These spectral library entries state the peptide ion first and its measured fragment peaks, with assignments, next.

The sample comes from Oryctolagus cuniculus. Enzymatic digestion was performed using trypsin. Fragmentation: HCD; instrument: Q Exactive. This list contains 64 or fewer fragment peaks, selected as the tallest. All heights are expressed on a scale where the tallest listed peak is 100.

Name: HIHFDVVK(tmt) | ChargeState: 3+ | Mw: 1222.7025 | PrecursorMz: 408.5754
mass	rel. int. (%)	annotation
110.07	68	immonium H
120.08	100	immonium F
141.44	5
145.47	6
146.77	6
148.79	5
161.35	5
180.61	32
181.99	5
185.30	5
194.61	12	b3++
211.07	5
223.16	20	a2+
230.17	35	cleaved tag
238.16	5
247.49	6
248.18	8
251.15	14	b2+
257.14	6	internal-HF-CO
285.13	8	internal-HF
325.66	30	b5++
352.19	7
353.83	5
370.20	53	b3-H2O+
376.28	67	y1+
388.21	19	b3+
400.16	14	internal-HFD
420.26	7
473.33	13
475.34	52	y2+
511.19	6
530.65	6
557.99	6
650.30	7	b5+
672.06	6
790.22	7
932.73	6
946.70	7
Probability correct: 0.98

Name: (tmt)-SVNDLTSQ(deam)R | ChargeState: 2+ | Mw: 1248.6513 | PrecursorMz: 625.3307
mass	rel. int. (%)	annotation
102.06	6
112.09	17	immonium R-NH3
115.09	12
116.07	13
158.09	24	y1-NH3+
171.08	6	internal-TS-H2O
173.15	6
175.11	6
175.12	99	y1+
175.16	5
176.16	8
186.15	9
188.16	20
189.09	10	internal-TS
217.08	11	internal-SQ(deam)
230.08	5	internal-ND
230.17	100	cleaved tag
269.12	12
273.21	6
287.13	11	y2-NH3+
289.21	14	a1+
301.21	6
304.16	9	y2+
317.20	36	b1+
329.14	6	internal-VND
356.15	5
373.18	5	y3-H2O+
374.17	14	y3-NH3+
376.28	13
388.27	7	a2+
391.19	4	y3+
416.27	18	b2+
475.21	5	y4-NH3+
489.36	8
492.24	7	y4+
517.28	13
530.31	10	b3+
531.30	4
573.35	5
603.31	6
604.34	14
605.32	55	y5+
616.32	9	precursor-H2O++
617.42	6
628.31	5	b4-NH3+
632.31	19
645.34	90	b4+
646.33	29
647.32	7
719.36	7
758.42	15	b5+
760.36	7
790.04	4
834.39	10	y7+
859.47	8	b6+
860.46	4
928.49	4	b7-H2O+
933.46	8	y8+
1020.49	15
1074.51	9
1075.51	9
1077.52	5
1091.52	13
1092.52	45
Probability correct: 0.90